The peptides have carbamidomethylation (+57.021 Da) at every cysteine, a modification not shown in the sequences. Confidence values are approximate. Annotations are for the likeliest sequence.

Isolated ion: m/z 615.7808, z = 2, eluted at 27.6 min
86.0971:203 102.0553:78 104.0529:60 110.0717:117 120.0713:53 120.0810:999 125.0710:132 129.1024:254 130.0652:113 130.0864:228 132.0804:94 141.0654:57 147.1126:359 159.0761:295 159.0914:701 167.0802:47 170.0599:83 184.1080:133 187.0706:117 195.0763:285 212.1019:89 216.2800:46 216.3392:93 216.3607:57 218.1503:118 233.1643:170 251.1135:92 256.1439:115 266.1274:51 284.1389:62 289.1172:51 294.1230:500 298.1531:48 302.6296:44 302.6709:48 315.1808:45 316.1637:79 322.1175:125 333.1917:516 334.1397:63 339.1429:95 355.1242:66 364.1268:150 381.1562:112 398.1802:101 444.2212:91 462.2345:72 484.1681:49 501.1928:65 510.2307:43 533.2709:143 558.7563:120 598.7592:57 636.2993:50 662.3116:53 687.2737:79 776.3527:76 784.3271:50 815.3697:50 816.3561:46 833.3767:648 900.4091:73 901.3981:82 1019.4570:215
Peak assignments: imm(W) (159.0914) | y7+ (833.3767) | y2+ (333.1917) | y1+ (147.1126) | b2-NH3+ (195.0763) | y1-H2O+ (129.1024) | y1-NH3+ (130.0864) | y8+ (1019.4570) | y4+ (533.2709) | a2+ (184.1080) | y9++ (558.7563) | PW-CO internal (256.1439) | b3-NH3+ (381.1562) | b3+ (398.1802) | y3-H2O+ (444.2212) | b2+ (212.1019) | y2-NH3+ (316.1637) | imm(E) (102.0553) | y6+ (776.3527) | y3+ (462.2345) | PW internal (284.1389) | y5+ (662.3116) | y7-H2O+ (815.3697) | y7-NH3+ (816.3561) | y2-H2O+ (315.1808) | y8++ (510.2307)
Proposed peptides: {"NPWGNEAEWK": "high"}
Formula: C56H75N15O17; Calculated mass: 1229.5465 Da; Mass error: +0.4 ppm; Bond coverage: 9 of 9; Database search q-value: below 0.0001; Precursor neutral mass: 1229.547 Da

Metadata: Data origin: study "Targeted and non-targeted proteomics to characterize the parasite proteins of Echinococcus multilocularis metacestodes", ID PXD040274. The material is from Echinococcus multilocularis. Conditions of this sample: material: metacestode vesicle tissue; method: nanoLC C18, Q Exactive, data-dependent label-free. Cleavage enzyme: trypsin. Fragmentation type: HCD.